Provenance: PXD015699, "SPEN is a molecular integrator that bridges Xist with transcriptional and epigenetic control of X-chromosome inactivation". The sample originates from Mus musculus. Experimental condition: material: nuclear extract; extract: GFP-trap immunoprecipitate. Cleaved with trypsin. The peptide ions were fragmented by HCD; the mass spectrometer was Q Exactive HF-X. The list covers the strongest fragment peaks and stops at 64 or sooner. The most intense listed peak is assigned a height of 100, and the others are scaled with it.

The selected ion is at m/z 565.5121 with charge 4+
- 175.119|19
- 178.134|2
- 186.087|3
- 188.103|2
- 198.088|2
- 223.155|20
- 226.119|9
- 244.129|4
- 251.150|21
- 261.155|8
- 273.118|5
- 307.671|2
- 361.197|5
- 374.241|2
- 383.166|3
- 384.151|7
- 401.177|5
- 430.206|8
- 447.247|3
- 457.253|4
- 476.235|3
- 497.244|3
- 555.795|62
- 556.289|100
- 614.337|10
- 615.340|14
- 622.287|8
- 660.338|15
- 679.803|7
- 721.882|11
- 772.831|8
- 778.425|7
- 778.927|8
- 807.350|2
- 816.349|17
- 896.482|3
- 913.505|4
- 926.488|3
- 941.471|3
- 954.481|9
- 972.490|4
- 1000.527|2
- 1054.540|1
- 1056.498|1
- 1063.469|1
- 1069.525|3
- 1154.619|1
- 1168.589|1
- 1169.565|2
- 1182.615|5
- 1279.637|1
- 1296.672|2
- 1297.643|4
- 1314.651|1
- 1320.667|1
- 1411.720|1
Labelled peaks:
| m/z | ion |
|---|---|
| 175.119 | y1 |
| 476.235 | y7²⁺ |
| 622.287 | y9²⁺ |
| 679.803 | y10²⁺ |
| 772.831 | y12²⁺ |
| 816.349 | y13²⁺ |
| 430.206 | b4 |
| 1063.469 | y8-NH3 |
| 807.350 | y13-H2O²⁺ |
Likeliest peptide: RSEGVVSGEDYEEVDRYNR
Confidence in the match: 90%
Chemical formula: C93H143N29O37; Calculated monoisotopic mass: 2258.0200 Da; Share of listed intensity explained: 16%; Protein's organism: Mus musculus; Residues the ladder does not order: R1-G4, G8-E9, Y11-E12, E13-N18